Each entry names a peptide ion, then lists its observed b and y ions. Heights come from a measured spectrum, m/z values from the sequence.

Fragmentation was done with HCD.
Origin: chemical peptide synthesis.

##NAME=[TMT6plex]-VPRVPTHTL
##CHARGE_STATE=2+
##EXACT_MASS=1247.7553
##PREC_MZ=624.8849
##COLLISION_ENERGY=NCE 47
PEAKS
132.102  6 (y1)
233.150  8 (y2)
329.239  100 (b1)
334.192  2 (y6²⁺)
341.234  3 (b4²⁺)
370.208  15 (y3)
389.760  2 (b5²⁺)
426.291  13 (b2)
440.284  3 (b6²⁺)
471.256  2 (y4)
508.814  3 (b7²⁺)
568.309  11 (y5)
582.393  7 (b3)
667.377  3 (y6)
681.461  2 (b4)
879.561  3 (b6)
920.531  9 (y8)

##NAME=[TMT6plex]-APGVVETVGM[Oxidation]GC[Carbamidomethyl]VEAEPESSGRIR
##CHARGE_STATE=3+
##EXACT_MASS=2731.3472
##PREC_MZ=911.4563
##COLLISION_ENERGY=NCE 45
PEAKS
175.119  36 (y1)
251.166  2 (y4²⁺)
288.203  11 (y2)
294.682  3 (y5²⁺)
301.207  79 (b1)
338.198  9 (y6²⁺)
398.260  3 (b2)
444.304  3 (y3)
451.246  27 (y8²⁺)
455.282  36 (b3)
551.286  5 (y10²⁺)
554.350  100 (b4)
588.358  5 (y5)
653.418  56 (b5)
665.341  3 (y12²⁺)
675.390  11 (y6)
782.461  48 (b6)
804.432  4 (y7)
883.509  40 (b7)
901.485  27 (y8)
982.577  11 (b8)
1030.528  3 (y9)
1039.599  9 (b9)
1101.565  6 (y10)
1230.607  4 (y11)

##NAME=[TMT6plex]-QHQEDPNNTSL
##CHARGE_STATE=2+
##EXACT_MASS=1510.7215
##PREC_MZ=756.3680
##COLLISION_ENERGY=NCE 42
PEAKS
110.071  6 (immonium H)
132.102  6 (y1)
219.134  9 (y2)
358.229  60 (b1)
434.212  100 (b5²⁺)
482.738  11 (b6²⁺)
495.288  70 (b2)
539.759  11 (b7²⁺)
596.781  3 (b8²⁺)
623.346  37 (b3)
645.320  2 (y6)
752.389  29 (b4)
867.416  100 (b5)
964.469  2 (b6)
1078.511  7 (b7)

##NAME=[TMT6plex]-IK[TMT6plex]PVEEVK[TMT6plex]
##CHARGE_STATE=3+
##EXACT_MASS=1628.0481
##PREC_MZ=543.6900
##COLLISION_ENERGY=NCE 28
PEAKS
350.760  100 (b2²⁺)
448.820  33 (b4²⁺)
513.342  67 (b5²⁺)
577.863  67 (b6²⁺)
604.387  33 (y3)
643.908  67 (y7²⁺)
929.551  67 (y6)

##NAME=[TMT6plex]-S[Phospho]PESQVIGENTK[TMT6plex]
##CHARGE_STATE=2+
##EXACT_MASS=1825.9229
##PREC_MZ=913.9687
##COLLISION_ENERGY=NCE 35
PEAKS
376.276  45 (y1)
397.169  100 (b1)
477.323  25 (y2)
591.366  36 (y3)
623.264  14 (b3)
715.888  3 (y11²⁺)
720.409  15 (y4)
777.430  80 (y5)
838.355  3 (b5)
890.514  51 (y6)
937.423  9 (b6)
989.583  20 (y7)
1050.507  6 (b7)
1117.641  7 (y8)
1204.673  16 (y9)
1236.571  1 (b9)
1333.716  2 (y10)
1430.769  38 (y11)

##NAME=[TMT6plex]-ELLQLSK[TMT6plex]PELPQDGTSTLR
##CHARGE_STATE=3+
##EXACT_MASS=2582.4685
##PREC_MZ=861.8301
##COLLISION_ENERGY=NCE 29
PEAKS
175.119  22 (y1)
288.203  2 (y2)
359.213  30 (b1)
389.251  2 (y3)
472.297  26 (b2)
476.283  3 (y4)
487.749  5 (y9²⁺)
544.291  1 (y10²⁺)
585.381  25 (b3)
634.352  100 (y6)
635.910  96 (b7²⁺)
657.338  3 (y12²⁺)
684.437  3 (b8²⁺)
713.440  28 (b4)
748.958  56 (b9²⁺)
805.500  54 (b10²⁺)
826.524  19 (b5)
835.967  10 (y13²⁺)
854.026  2 (b11²⁺)
877.437  3 (y8)
879.483  18 (y14²⁺)
913.556  12 (b6)
918.056  6 (b12²⁺)
936.025  12 (y15²⁺)
974.490  59 (y9)
975.569  52 (b13²⁺)
1000.055  12 (y16²⁺)
1004.080  3 (b14²⁺)
1054.604  4 (b15²⁺)
1056.597  13 (y17²⁺)
1087.574  21 (y10)
1098.120  2 (b16²⁺)
1113.139  13 (y18²⁺)
1148.644  2 (b17²⁺)
1205.186  8 (b18²⁺)
1313.670  74 (y12)
1496.909  2 (b9)
1609.993  3 (b10)
1757.959  3 (y14)

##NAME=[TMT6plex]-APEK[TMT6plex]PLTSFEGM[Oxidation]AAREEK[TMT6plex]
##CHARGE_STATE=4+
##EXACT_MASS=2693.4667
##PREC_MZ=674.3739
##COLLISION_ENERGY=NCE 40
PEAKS
301.207  100 (b1)
376.276  39 (y1)
395.735  6 (y4²⁺)
398.260  4 (b2)
431.253  15 (y5²⁺)
442.784  62 (b4²⁺)
466.772  30 (y6²⁺)
491.310  8 (b5²⁺)
505.318  27 (y2)
527.303  30 (b3)
547.852  33 (b6²⁺)
568.800  6 (y8²⁺)
598.376  23 (b7²⁺)
634.361  39 (y3)
641.892  32 (b8²⁺)
715.426  21 (b9²⁺)
723.398  4 (y15³⁺)
750.372  3 (y11²⁺)
779.948  24 (b10²⁺)
790.462  2 (y4)
798.763  7 (y17³⁺)
800.896  3 (y12²⁺)
808.458  35 (b11²⁺)
861.499  3 (y5)
881.976  2 (b12²⁺)
884.561  5 (b4)
905.964  8 (y14²⁺)
917.495  4 (b13²⁺)
932.536  9 (y6)
1079.572  6 (y7)
1160.106  25 (b17²⁺)

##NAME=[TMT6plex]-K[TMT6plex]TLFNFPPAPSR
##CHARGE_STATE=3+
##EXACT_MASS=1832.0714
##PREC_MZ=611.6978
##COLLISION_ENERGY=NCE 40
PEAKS
175.119  34 (y1)
262.151  1 (y2)
264.150  7 (y5²⁺)
294.218  9 (b1²⁺)
312.677  13 (y6²⁺)
344.742  29 (b2²⁺)
359.204  18 (y3)
401.284  40 (b3²⁺)
430.241  8 (y4)
474.818  39 (b4²⁺)
527.294  63 (y5)
531.839  100 (b5²⁺)
587.428  9 (b1)
605.373  32 (b6²⁺)
624.346  69 (y6)
653.900  3 (b7²⁺)
688.476  7 (b2)
771.415  12 (y7)
801.560  9 (b3)
829.987  5 (b11²⁺)
885.458  12 (y8)
948.628  6 (b4)
1032.526  12 (y9)
1062.671  21 (b5)
1145.610  4 (y10)
1209.740  4 (b6)
1246.658  6 (y11)

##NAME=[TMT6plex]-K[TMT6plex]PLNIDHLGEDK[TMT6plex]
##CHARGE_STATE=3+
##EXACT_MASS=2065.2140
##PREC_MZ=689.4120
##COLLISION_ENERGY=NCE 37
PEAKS
294.218  5 (b1²⁺)
376.276  29 (y1)
399.286  4 (b3²⁺)
456.308  22 (b4²⁺)
464.258  7 (y6²⁺)
491.303  9 (y2)
512.850  5 (b5²⁺)
521.772  1 (y7²⁺)
570.363  100 (b6²⁺)
587.428  24 (b1)
620.345  6 (y3)
638.893  36 (b7²⁺)
677.367  61 (y4)
695.435  7 (b8²⁺)
723.945  3 (b9²⁺)
740.404  4 (y11²⁺)
788.467  2 (b10²⁺)
790.451  30 (y5)
797.565  2 (b3)
845.980  5 (b11²⁺)
911.608  9 (b4)
927.510  16 (y6)
1024.692  3 (b5)
1042.537  5 (y7)
1139.719  20 (b6)
1155.621  2 (y8)
1276.778  2 (b7)
1479.800  5 (y11)

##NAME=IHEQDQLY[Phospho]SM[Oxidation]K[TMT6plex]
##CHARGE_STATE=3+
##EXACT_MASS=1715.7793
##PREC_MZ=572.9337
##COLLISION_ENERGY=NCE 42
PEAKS
251.150  58 (b2)
262.159  6 (y2²⁺)
312.143  11 (b5²⁺)
376.276  100 (y1)
380.193  31 (b3)
508.251  15 (b4)
523.311  15 (y2)
605.275  8 (y7²⁺)
610.343  45 (y3)
623.278  31 (b5)
751.337  29 (b6)
853.373  8 (y4)
864.421  6 (b7)

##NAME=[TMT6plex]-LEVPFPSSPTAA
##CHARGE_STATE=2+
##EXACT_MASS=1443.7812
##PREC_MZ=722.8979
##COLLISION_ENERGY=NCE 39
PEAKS
161.092  5 (y2)
262.140  7 (y3)
343.254  17 (b1)
359.193  31 (y4)
446.225  4 (y5)
472.297  74 (b2)
571.365  100 (b3)
630.309  4 (y7)
668.418  16 (b4)
815.486  67 (b5)
999.571  6 (b7)
1086.603  6 (b8)